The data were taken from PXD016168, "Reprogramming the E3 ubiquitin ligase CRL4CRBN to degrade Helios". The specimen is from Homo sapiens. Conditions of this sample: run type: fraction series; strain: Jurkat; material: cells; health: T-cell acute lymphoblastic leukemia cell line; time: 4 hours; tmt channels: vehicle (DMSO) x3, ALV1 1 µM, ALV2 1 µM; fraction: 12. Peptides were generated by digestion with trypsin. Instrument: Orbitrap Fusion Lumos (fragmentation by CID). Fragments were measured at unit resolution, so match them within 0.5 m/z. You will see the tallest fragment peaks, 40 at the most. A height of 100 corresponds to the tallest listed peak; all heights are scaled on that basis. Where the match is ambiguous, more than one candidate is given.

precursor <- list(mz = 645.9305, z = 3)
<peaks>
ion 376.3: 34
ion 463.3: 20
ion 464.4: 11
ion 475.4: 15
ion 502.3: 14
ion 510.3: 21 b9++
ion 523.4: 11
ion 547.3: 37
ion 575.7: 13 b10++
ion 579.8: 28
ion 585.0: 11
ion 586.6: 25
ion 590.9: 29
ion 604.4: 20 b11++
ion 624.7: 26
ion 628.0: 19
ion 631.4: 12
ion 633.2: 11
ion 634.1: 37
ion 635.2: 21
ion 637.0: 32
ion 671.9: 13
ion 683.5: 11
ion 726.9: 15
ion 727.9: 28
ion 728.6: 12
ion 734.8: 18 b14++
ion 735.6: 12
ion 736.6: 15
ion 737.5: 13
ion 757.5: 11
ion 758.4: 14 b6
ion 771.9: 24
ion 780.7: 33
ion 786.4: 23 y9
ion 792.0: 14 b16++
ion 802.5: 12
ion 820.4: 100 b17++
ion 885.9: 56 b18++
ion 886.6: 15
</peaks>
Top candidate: [TMT6plex]-DPGMGAM[Oxidation]GGMGGGM[Oxidation]GGGMF (35%); [TMT6plex]-DPGMGAMGGM[Oxidation]GGGM[Oxidation]GGGMF (15%); [TMT6plex]-DPGM[Oxidation]GAMGGMGGGM[Oxidation]GGGMF (5%)
The doubt is over which residue is modified.
Observed mass: 1934.770 Da